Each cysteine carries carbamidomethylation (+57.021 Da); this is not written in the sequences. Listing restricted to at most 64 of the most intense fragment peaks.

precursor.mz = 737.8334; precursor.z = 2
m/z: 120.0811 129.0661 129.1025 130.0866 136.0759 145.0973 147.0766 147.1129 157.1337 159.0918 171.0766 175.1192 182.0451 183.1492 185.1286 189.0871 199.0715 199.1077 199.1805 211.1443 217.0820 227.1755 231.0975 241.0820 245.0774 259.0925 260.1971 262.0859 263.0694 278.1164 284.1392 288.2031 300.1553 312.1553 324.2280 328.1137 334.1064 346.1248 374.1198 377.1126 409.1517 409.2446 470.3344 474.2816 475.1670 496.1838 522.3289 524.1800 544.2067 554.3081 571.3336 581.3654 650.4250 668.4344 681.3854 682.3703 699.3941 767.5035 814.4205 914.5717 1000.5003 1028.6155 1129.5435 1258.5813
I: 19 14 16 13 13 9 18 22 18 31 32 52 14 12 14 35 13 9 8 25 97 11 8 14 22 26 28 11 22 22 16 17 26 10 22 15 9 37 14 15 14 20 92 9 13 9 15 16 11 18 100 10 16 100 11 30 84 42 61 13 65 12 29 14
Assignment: TDEEWDQPWLR (confident)
Modifications: none; Chemical formula: C66H91N17O22; Calculated mass: 1473.6525 Da; Matched intensity: 50%; Cleavages seen: 9 of 10; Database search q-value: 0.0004
Peak assignments:
mz,ion
159.0918,imm W
175.1192,y1
189.0871,a2
199.0715,b2-H2O
217.0820,b2
231.0975,internal-EE-CO
241.0820,internal-EE-H2O
245.0774,internal-DE
259.0925,internal-EE
284.1392,internal-PW
288.2031,y2
328.1137,b3-H2O
346.1248,b3
374.1198,internal-DEE
474.2816,y3
475.1670,b4
554.3081,y4-NH3
571.3336,y4
682.3703,y5-NH3
699.3941,y5
814.4205,y6
1000.5003,y7
1129.5435,y8
1258.5813,y9

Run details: The study's record names Spodoptera frugiperda and Trichoplusia ni. Recorded for this sample: strain: Sf21; material: cells; extract: tryptic peptides, high pH reversed-phase prefractionated; method: MaxQuant Andromeda peak list, HCD FTMS. Peptides were produced with trypsin as the protease. Charge deconvolution was applied to those fragments whose charge was readable.